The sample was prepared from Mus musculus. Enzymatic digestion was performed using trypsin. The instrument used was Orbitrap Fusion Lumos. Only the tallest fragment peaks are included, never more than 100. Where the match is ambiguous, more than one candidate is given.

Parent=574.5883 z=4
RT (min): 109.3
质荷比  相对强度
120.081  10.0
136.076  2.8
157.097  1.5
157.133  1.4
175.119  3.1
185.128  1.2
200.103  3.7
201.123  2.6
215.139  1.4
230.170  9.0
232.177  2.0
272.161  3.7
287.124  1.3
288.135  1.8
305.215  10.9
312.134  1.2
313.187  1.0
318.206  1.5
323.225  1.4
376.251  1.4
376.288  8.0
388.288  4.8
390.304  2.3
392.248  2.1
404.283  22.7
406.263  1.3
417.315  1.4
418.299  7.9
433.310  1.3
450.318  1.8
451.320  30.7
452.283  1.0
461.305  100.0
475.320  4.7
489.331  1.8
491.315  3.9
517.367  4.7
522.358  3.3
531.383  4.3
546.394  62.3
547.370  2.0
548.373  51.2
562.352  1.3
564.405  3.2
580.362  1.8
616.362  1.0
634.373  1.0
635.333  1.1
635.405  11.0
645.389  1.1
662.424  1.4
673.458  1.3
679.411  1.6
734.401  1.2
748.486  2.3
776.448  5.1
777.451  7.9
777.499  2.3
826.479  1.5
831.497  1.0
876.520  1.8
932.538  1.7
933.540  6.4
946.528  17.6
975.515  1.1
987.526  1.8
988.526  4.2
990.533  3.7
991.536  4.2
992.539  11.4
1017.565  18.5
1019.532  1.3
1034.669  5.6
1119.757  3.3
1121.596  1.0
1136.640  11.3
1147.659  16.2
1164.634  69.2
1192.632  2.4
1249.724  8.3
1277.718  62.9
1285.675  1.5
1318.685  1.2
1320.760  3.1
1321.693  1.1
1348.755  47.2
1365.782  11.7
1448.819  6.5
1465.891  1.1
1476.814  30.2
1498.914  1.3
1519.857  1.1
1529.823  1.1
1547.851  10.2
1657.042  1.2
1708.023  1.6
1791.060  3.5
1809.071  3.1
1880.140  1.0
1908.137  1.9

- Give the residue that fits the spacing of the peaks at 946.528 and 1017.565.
  The gap equals 71.037 and corresponds to alanine (A), which has a residue mass of 71.037.

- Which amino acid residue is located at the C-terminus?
  Lysine, written K.

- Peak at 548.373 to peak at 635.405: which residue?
  Between the peaks lies a gap of 87.032, matching serine (S), for which the residue mass is 87.032.

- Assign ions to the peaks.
  y1 +K[TMTpro]	451.320
y2 +P	548.373
y3 +S	635.405
y3++	318.206
y4 +L	748.486
b4	831.497
b5 +D	946.528
b6 +A	1017.565
b7 +F	1164.634
b8 +L	1277.718
b9 +A	1348.755
b10 +Q	1476.814
b11 +A	1547.851
y1-H2O	433.310
a7	1136.640
a8	1249.724
a9	1320.760
a10	1448.819
a11	1519.857
internal LA-CO	157.133
internal LA	185.128
internal AQ	200.103
internal LS	201.123
internal ALS	272.161
internal LAQ	313.187
immonium F	120.081
whole tag	305.215

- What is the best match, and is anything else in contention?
  #1 [TMTpro]-RQELDAFLAQALSPK[TMTpro] | 99%